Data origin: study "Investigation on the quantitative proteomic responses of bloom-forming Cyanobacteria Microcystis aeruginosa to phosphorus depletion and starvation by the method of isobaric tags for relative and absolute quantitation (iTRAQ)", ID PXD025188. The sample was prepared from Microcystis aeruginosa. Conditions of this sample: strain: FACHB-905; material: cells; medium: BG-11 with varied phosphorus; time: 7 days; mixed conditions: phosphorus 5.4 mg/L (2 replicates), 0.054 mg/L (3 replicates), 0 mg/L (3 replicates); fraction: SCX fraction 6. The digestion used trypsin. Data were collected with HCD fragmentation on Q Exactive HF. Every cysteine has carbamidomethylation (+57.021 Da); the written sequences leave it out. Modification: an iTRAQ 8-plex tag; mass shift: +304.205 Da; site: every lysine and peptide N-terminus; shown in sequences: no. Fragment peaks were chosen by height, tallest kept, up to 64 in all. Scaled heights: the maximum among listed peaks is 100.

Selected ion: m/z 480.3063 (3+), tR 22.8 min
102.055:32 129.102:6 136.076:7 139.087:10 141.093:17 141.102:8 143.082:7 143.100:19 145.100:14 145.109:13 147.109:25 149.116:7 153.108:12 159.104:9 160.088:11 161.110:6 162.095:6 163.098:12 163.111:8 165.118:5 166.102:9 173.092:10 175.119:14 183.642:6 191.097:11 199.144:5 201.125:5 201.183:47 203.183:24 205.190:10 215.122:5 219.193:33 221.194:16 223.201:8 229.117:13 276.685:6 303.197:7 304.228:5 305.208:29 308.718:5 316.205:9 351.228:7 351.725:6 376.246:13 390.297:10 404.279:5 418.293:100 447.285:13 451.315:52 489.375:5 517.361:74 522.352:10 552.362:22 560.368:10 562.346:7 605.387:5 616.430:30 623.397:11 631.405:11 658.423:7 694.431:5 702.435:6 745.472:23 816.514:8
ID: IVVEAATK
Reliability: 0.99
Mods: only the fixed ones; Theoretical neutral mass: 1437.9016 Da; Mass error: -3.2 ppm; Bond coverage: 7 of 7; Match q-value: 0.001
Fragment matches: imm(E) = 102.055 | y(2)(2+) = 276.685 | y(3)-18(2+) = 303.197 | intact tag = 305.208 | a(1) = 390.297 | b(1) = 418.293 | y(1) = 451.315 | b(2) = 517.361 | y(2) = 552.362 | y(3)-18 = 605.387 | b(3) = 616.430 | y(3) = 623.397 | y(4) = 694.431 | b(4) = 745.472 | b(5) = 816.514